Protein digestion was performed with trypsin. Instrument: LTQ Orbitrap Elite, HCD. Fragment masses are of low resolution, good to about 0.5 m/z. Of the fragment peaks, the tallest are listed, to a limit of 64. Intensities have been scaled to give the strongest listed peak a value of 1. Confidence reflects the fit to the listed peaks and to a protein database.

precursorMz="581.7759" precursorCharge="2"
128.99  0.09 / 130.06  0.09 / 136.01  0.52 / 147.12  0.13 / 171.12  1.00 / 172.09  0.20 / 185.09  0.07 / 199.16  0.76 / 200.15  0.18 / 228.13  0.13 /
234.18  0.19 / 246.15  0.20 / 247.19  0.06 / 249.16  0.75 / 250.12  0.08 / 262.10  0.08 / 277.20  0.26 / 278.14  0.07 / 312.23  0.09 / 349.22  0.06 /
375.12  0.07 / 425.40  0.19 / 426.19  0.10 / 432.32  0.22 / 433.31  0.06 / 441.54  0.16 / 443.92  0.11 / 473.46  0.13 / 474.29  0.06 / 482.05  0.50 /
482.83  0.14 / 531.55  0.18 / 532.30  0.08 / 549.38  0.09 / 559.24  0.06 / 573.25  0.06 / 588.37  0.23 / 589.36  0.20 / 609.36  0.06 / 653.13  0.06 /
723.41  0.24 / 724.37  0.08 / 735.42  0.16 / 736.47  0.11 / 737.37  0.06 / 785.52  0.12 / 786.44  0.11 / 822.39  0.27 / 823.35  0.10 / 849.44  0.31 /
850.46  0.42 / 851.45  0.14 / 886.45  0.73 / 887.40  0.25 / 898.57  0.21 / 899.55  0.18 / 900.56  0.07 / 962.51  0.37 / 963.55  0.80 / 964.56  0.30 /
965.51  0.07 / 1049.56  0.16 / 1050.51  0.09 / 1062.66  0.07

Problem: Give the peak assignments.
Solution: 147.12 = y1; 234.18 = y2; 349.22 = y3; 609.36 = y5; 723.41 = y6; 886.45 = y7; 443.92 = y7++; 1049.56 = y8; 277.20 = b2; 128.99 = y1-H2O; 130.06 = y1-NH3; 249.16 = a2; 136.01 = immonium Y; 724.37 = y6 iso1; 887.40 = y7 iso1; 1050.51 = y8 iso1

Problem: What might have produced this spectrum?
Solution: LYYNM[+15.9949]LDSK
Probability correct: 99%

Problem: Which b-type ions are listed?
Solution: b2.

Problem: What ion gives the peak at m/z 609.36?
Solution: The annotation at m/z 609.36 is y5, which stands for the last 5 residues (MLDSK), charge 1+.

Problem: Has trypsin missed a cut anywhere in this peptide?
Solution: None.

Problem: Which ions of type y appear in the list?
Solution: y1, y2, y3, y5, y6, y7 and y8.